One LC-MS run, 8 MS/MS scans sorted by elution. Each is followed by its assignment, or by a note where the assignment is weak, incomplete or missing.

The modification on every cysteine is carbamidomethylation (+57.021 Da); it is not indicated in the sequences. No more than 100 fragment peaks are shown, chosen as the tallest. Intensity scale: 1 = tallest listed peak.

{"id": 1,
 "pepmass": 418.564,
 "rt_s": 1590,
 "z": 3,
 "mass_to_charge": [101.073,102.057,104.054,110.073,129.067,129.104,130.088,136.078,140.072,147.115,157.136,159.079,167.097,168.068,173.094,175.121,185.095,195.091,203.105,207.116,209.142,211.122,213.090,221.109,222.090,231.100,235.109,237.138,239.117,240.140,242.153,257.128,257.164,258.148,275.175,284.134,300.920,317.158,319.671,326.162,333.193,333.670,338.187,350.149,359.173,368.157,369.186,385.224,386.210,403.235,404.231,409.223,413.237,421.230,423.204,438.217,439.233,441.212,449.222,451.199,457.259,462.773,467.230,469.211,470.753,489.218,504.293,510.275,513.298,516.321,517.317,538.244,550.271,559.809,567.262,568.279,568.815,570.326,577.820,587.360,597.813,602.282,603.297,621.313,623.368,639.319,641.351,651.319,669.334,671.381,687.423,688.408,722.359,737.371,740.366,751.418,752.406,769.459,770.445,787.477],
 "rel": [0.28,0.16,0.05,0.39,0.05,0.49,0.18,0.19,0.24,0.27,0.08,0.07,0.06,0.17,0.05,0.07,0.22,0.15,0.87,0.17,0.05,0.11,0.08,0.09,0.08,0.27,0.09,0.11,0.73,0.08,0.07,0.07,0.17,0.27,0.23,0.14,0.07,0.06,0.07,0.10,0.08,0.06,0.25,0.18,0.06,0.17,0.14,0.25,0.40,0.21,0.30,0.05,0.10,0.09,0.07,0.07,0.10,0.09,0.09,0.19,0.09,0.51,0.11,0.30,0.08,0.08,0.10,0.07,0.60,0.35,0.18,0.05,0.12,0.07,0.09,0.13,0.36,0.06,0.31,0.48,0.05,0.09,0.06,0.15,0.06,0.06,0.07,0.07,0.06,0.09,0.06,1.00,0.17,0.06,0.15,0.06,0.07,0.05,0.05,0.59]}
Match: KN(deam)GHEVAIATGR (70%)
Peak assignments:
| m/z | ion |
|---|---|
| 102.057 | imm. E |
| 110.073 | imm. H |
| 167.097 | y3 2+ |
| 175.121 | y1 |
| 284.134 | b5 2+ |
| 333.193 | y3 |
| 333.670 | b6 2+ |
| 369.186 | b7 2+ |
| 404.231 | y4 |
| 438.217 | b4 |
| 517.317 | y5 |
| 567.262 | b5 |
| 687.423 | y7 |
| 737.371 | b7 |

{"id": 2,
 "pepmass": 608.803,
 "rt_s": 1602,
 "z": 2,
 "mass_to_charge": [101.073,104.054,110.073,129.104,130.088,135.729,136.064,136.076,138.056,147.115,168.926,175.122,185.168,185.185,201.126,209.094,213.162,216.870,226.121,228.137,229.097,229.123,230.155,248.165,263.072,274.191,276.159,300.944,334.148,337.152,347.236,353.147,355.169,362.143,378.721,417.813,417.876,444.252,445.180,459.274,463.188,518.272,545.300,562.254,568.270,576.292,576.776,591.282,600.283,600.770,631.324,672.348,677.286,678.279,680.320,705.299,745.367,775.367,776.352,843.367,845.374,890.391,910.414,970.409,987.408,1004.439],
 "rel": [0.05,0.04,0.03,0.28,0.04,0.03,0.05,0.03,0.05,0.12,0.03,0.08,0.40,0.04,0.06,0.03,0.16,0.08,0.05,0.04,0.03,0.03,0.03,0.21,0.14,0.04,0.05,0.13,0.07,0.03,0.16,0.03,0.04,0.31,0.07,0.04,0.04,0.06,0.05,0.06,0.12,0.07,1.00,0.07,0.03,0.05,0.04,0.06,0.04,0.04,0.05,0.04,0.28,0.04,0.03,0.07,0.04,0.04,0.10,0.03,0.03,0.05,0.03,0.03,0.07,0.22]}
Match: VLNNVN(deam)GNDEK (99%)
Calculated monoisotopic mass: 1215.5731 Da | Backbone bonds with an ion: 7 of 10 | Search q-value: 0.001 | Residues the ladder does not order: V1-L2, G7-D9
Peak assignments:
| m/z | ion |
|---|---|
| 129.104 | y1-H2O |
| 130.088 | y1-NH3 |
| 147.115 | y1 |
| 185.168 | a2 |
| 213.162 | b2 |
| 276.159 | y2 |
| 562.254 | y5 |
| 600.283 | precursor-NH3 2+ |
| 677.286 | y6 |
| 776.352 | y7 |
| 890.391 | y8 |
| 987.408 | y9-NH3 |
| 1004.439 | y9 |

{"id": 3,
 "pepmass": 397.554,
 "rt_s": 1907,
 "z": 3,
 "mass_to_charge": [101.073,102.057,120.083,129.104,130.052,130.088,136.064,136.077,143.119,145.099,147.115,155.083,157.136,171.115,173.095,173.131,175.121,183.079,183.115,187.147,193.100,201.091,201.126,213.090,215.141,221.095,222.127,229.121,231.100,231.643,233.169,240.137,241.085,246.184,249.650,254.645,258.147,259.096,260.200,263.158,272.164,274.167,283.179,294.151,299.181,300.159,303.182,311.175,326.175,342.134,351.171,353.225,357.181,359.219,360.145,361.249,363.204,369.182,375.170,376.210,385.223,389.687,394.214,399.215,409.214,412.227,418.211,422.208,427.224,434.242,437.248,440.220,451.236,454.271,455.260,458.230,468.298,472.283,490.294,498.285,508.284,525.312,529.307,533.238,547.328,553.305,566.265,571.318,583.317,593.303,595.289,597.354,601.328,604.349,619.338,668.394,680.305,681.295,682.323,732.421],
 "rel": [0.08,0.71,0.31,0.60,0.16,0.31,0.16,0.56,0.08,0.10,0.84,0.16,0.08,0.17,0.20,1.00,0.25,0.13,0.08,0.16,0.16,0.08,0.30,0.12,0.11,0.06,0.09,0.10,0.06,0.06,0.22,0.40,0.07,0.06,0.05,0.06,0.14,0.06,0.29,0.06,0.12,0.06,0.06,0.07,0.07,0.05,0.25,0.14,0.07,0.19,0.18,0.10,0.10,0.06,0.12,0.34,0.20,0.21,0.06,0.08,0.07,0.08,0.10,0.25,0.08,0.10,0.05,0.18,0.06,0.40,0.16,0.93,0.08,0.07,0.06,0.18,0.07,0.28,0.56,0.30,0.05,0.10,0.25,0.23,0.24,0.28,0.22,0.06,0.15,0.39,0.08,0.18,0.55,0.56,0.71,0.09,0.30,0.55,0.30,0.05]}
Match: EKEALEETIK selected as M+1 (99%)
Calculated monoisotopic mass: 1188.6238 Da | Backbone bonds with an ion: 7 of 9 | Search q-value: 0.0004 | Residues the ladder does not order: E1-K2, E3-A4
Peak assignments:
| m/z | ion |
|---|---|
| 102.057 | a1 |
| 129.104 | y1-H2O |
| 130.088 | y1-NH3 |
| 147.115 | y1 |
| 240.137 | b2-H2O |
| 258.147 | b2 |
| 260.200 | y2 |
| 342.134 | int EET-H2O |
| 360.145 | int EET |
| 361.249 | y3 |
| 369.182 | b3-H2O |
| 440.220 | b4-H2O |
| 458.230 | b4 |
| 472.283 | y4-H2O |
| 490.294 | y4 |
| 553.305 | b5-H2O |
| 571.318 | b5 |
| 601.328 | y5-H2O |
| 619.338 | y5 |
| 732.421 | y6 |

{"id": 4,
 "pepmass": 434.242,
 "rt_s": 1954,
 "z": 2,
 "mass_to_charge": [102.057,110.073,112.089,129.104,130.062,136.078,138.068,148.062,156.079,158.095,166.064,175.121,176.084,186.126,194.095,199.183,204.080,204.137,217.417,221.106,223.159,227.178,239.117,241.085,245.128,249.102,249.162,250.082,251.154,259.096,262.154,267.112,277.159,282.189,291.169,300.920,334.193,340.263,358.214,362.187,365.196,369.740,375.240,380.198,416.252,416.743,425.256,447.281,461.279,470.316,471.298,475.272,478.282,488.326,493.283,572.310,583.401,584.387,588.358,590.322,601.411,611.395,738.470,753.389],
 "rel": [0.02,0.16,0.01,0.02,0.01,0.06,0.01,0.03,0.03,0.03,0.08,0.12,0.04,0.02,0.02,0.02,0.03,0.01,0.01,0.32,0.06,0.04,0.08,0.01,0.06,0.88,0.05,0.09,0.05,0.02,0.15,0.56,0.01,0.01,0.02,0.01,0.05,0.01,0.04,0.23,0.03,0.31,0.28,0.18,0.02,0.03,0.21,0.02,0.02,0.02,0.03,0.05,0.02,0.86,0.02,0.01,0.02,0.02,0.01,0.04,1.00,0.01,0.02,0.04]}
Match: IYEGLSGK selected as M+1 (80%)
Peak assignments:
| m/z | ion |
|---|---|
| 102.057 | imm. E |
| 129.104 | y1-H2O |
| 136.078 | imm. Y |
| 186.126 | y2-H2O |
| 204.137 | y2 |
| 249.162 | a2 |
| 277.159 | b2 |
| 291.169 | y3 |
| 461.279 | y5 |
| 572.310 | y6-H2O |
| 590.322 | y6 |
| 753.389 | y7 |

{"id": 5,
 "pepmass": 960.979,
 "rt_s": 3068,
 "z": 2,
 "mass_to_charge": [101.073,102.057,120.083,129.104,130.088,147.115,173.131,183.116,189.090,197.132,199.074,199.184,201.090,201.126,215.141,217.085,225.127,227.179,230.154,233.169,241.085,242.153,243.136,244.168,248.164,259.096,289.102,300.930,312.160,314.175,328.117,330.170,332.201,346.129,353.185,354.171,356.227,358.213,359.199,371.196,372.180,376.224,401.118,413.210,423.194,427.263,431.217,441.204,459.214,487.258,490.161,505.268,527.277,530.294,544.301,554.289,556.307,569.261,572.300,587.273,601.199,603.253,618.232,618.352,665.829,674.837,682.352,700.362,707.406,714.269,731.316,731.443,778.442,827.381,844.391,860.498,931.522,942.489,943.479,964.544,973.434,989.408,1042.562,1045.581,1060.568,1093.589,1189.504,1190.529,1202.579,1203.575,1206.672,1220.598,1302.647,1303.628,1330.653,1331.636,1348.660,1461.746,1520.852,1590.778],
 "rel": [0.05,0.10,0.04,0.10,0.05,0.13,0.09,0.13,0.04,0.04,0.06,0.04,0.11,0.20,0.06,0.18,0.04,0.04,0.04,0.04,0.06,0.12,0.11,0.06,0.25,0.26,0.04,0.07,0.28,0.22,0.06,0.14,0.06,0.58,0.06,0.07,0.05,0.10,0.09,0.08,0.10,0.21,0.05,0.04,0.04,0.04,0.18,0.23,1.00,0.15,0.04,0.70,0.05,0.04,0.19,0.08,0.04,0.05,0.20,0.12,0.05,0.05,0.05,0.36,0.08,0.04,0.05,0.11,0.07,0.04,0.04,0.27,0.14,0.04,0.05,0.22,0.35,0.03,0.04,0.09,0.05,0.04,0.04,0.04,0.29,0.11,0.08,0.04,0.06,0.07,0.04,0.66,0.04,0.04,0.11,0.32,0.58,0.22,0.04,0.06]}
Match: ISEEIQCEAELIEQTK selected as M+1 (99%)
Calculated monoisotopic mass: 1918.9194 Da | Backbone bonds with an ion: 13 of 15 | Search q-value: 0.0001 | Residues the ladder does not order: I1-S2, A9-E10
Peak assignments:
| m/z | ion |
|---|---|
| 101.073 | imm. Q |
| 102.057 | imm. E |
| 129.104 | y1-H2O |
| 130.088 | y1-NH3 |
| 147.115 | y1 |
| 173.131 | a2 |
| 183.116 | b2-H2O |
| 189.090 | int SE-CO |
| 199.074 | int SE-H2O |
| 199.184 | int LI-CO |
| 201.090 | int EA |
| 201.126 | b2 |
| 215.141 | int EI-CO |
| 217.085 | int SE |
| 225.127 | int EI-H2O |
| 227.179 | int LI |
| 230.154 | y2-H2O |
| 241.085 | int EE-H2O |
| 242.153 | int IQ |
| 243.136 | int EI |
| 248.164 | y2 |
| 259.096 | int EE |
| 289.102 | int QC |
| 312.160 | b3-H2O |
| 314.175 | int AEL |
| 328.117 | int SEE-H2O |
| 330.170 | b3 |
| 346.129 | int SEE |
| 353.185 | int EIQ-H2O |
| 354.171 | int EEI-H2O |
| 358.213 | y3-H2O |
| 359.199 | y3-NH3 |
| 371.196 | int EIQ |
| 372.180 | int EEI |
| 376.224 | y3 |
| 427.263 | int AELI |
| 431.217 | a4 |
| 441.204 | b4-H2O |
| 459.214 | b4 |
| 487.258 | y4-H2O |
| 505.268 | y4 |
| 544.301 | a5 |
| 554.289 | b5-H2O |
| 572.300 | b5 |
| 618.352 | y5 |
| 665.829 | y11-H2O 2+ |
| 674.837 | y11 2+ |
| 682.352 | b6-H2O |
| 700.362 | b6 |
| 731.443 | y6 |
| 931.522 | y8 |
| 1042.562 | y9-H2O |
| 1060.568 | y9 |
| 1202.579 | y10-H2O |
| 1203.575 | y10-NH3 |
| 1220.598 | y10 |
| 1330.653 | y11-H2O |
| 1331.636 | y11-NH3 |
| 1348.660 | y11 |
| 1461.746 | y12 |
| 1590.778 | y13 |

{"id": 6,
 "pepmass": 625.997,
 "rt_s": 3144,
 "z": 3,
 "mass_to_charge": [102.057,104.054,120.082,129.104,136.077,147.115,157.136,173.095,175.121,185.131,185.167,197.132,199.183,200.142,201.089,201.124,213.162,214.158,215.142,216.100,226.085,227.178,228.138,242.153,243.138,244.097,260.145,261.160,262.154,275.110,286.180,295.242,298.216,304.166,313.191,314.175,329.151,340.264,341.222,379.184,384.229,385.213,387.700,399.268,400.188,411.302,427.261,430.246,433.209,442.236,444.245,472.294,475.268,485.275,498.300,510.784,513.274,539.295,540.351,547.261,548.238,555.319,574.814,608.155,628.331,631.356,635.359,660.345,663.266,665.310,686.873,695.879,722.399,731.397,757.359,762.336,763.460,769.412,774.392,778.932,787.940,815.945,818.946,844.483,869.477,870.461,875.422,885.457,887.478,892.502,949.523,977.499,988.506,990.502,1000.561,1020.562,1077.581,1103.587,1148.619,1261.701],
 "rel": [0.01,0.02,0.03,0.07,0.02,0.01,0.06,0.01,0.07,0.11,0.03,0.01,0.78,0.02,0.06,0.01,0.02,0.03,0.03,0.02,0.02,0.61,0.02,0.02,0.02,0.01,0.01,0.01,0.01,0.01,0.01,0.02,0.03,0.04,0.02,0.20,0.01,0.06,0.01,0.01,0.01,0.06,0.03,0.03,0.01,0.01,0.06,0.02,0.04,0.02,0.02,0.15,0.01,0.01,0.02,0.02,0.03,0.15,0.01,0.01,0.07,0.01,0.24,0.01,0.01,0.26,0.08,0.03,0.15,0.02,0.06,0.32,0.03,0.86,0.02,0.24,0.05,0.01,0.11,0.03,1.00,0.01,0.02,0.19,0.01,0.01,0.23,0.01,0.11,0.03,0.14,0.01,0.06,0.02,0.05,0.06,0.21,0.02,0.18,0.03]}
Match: MKTDAINILIVDDEER selected as M+1 (99%)
Calculated monoisotopic mass: 1873.9455 Da | Backbone bonds with an ion: 12 of 15 | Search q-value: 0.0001 | Residues the ladder does not order: M1-K2, T3-A5
Peak assignments:
| m/z | ion |
|---|---|
| 102.057 | imm. E |
| 104.054 | imm. M |
| 175.121 | y1 |
| 260.145 | b2 |
| 304.166 | y2 |
| 379.184 | b7-NH3 2+ |
| 387.700 | b7 2+ |
| 433.209 | y3 |
| 444.245 | b8 2+ |
| 547.261 | b5 |
| 548.238 | y4 |
| 660.345 | b6 |
| 663.266 | y5 |
| 757.359 | b7-NH3 |
| 762.336 | y6 |
| 774.392 | b7 |
| 875.422 | y7 |
| 887.478 | b8 |
| 988.506 | y8 |
| 1000.561 | b9 |

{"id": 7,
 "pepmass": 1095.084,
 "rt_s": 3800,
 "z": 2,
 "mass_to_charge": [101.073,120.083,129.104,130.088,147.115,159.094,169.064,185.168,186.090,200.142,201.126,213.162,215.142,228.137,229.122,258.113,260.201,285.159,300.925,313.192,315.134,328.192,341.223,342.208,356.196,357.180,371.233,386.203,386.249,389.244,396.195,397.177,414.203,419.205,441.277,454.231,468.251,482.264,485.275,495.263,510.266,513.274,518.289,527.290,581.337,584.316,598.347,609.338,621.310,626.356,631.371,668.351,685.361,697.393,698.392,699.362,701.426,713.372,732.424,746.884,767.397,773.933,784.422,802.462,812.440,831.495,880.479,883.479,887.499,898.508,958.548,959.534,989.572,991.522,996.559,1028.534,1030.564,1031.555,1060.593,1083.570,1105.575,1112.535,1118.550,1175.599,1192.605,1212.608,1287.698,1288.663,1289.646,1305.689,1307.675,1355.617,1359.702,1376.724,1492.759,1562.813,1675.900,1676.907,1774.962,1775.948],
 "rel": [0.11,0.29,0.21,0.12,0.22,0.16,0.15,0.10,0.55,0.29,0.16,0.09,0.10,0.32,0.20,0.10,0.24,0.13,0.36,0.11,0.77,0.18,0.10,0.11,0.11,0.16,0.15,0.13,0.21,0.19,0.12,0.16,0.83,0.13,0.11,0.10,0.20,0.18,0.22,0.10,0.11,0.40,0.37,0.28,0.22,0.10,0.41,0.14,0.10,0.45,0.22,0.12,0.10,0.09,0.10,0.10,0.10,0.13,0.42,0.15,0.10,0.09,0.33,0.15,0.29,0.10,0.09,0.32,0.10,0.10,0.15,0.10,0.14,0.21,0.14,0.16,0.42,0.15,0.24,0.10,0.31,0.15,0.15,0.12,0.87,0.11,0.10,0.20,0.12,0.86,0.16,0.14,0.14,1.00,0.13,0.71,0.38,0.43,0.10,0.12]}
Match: GQEVVLWALSNCVTLEEIK selected as M+1 (99%)
Calculated monoisotopic mass: 2187.1246 Da | Backbone bonds with an ion: 17 of 18 | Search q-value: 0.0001 | Residues the ladder does not order: G1-Q2
Peak assignments:
| m/z | ion |
|---|---|
| 101.073 | imm. Q |
| 129.104 | y1-H2O |
| 130.088 | y1-NH3 |
| 147.115 | y1 |
| 159.094 | imm. W |
| 169.064 | b2-NH3 |
| 185.168 | int VL-CO |
| 186.090 | b2 |
| 201.126 | int LS |
| 213.162 | int VL |
| 215.142 | int TL |
| 229.122 | int EV |
| 258.113 | int QE |
| 260.201 | y2 |
| 315.134 | b3 |
| 328.192 | int EVV |
| 357.180 | int QEV |
| 371.233 | y3-H2O |
| 389.244 | y3 |
| 396.195 | b4-H2O |
| 397.177 | b4-NH3 |
| 414.203 | b4 |
| 441.277 | int EVVL |
| 485.275 | a5 |
| 495.263 | b5-H2O |
| 513.274 | b5 |
| 518.289 | y4 |
| 609.338 | b6-NH3 |
| 626.356 | b6 |
| 631.371 | y5 |
| 732.424 | y6 |
| 812.440 | b7 |
| 831.495 | y7 |
| 883.479 | b8 |
| 991.522 | y8 |
| 996.559 | b9 |
| 1105.575 | y9 |
| 1192.605 | y10 |
| 1288.663 | y11-NH3 |
| 1305.689 | y11 |
| 1359.702 | y12-NH3 |
| 1376.724 | y12 |
| 1562.813 | y13 |
| 1675.900 | y14 |
| 1676.907 | y14 iso1 |
| 1774.962 | y15 |

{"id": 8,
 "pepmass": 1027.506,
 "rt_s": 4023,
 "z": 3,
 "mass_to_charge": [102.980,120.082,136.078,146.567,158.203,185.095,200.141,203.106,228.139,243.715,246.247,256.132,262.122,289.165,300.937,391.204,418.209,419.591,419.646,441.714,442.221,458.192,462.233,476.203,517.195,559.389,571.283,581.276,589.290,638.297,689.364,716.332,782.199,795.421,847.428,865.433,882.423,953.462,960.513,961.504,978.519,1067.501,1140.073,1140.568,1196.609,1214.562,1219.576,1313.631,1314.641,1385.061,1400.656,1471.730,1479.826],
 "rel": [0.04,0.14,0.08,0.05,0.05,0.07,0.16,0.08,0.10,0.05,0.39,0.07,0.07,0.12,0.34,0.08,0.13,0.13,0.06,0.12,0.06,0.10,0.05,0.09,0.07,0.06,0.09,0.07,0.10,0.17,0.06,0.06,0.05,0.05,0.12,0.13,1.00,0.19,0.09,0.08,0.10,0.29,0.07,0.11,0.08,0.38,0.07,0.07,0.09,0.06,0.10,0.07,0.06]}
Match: TTASDIYLLLDESN(deam)AASVFNAPFGYENR selected as M+1 (65%) or TTASDIYLLLDESNAASVFNAPFGYENR selected as M+2 (25%)
Either deamidation, or the instrument picked a heavier isotope.
Peak assignments under the best match:
| m/z | ion |
|---|---|
| 120.082 | imm. F |
| 136.078 | imm. Y |
| 185.095 | b2-H2O |
| 203.106 | b2 |
| 256.132 | b3-H2O |
| 262.122 | int FN |
| 289.165 | y2 |
| 418.209 | y3 |
| 441.714 | y7 2+ |
| 458.192 | b5-H2O |
| 476.203 | b5 |
| 571.283 | b6-H2O |
| 581.276 | y4 |
| 589.290 | b6 |
| 638.297 | y5 |
| 847.428 | b8-H2O |
| 865.433 | b8 |
| 882.423 | y7 |
| 953.462 | y8 |
| 960.513 | b9-H2O |
| 978.519 | b9 |
| 1067.501 | y9 |
| 1214.562 | y10 |
| 1313.631 | y11 |
| 1314.641 | y11 iso1 |
| 1400.656 | y12 |
| 1471.730 | y13 |

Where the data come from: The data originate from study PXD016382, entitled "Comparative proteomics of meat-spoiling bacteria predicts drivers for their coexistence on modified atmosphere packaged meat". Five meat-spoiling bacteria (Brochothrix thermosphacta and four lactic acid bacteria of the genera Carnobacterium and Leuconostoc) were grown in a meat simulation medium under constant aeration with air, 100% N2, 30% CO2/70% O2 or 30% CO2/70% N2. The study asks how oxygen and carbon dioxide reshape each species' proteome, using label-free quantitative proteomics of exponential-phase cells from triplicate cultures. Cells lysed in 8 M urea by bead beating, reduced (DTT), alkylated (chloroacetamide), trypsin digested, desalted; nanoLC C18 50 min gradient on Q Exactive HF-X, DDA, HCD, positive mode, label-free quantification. Experimental condition: material: bacterial cells; medium: meat simulation medium; time: exponential growth phase. Enzyme used for proteolysis: trypsin. Acquired on Q Exactive HF-X with HCD.